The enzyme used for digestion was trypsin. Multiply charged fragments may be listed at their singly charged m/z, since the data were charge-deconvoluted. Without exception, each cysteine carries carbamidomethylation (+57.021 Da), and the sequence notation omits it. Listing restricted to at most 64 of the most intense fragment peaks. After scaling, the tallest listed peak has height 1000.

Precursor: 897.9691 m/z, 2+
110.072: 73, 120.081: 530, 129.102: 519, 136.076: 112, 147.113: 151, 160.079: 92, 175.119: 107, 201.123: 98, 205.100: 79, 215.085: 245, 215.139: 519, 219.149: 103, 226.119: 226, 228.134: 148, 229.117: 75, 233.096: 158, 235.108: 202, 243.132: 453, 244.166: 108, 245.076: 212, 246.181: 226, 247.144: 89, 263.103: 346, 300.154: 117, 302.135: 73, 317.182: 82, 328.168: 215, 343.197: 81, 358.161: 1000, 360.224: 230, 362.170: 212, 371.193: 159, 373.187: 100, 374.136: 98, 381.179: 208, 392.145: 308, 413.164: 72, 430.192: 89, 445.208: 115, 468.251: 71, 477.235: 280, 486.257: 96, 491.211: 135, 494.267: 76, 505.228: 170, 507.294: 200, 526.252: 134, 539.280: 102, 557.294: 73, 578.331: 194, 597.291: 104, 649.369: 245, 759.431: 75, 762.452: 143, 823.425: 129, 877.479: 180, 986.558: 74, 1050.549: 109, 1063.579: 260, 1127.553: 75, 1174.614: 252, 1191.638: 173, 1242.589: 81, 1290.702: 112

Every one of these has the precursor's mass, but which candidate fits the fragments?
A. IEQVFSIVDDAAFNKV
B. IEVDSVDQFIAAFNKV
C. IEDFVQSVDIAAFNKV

Select C (IEDFVQSVDIAAFNKV). b and y ions matched in the spectrum: 7 for A, 7 for B and 13 for C.

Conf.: secure
Fragment annotation:
immonium F: 120.081
internal DI-CO: 201.123
a2: 215.139
internal FV-CO: 219.149
internal VQ: 228.134
internal DI: 229.117
internal DF-CO: 235.108
b2: 243.132
internal ED: 245.076
y2: 246.181
internal FV: 247.144
internal DF: 263.103
internal DIA: 300.154
internal SVD: 302.135
y3-NH3: 343.197
b3: 358.161
y3: 360.224
internal DFV: 362.170
internal DIAA: 371.193
internal EDF-H2O: 374.136
internal EDF: 392.145
internal QSVD: 430.192
a4: 477.235
internal EDFV: 491.211
b4: 505.228
y4: 507.294
y5: 578.331
y6: 649.369
y7: 762.452
y8: 877.479
y10: 1063.579
y11-NH3: 1174.614
y11: 1191.638
y12: 1290.702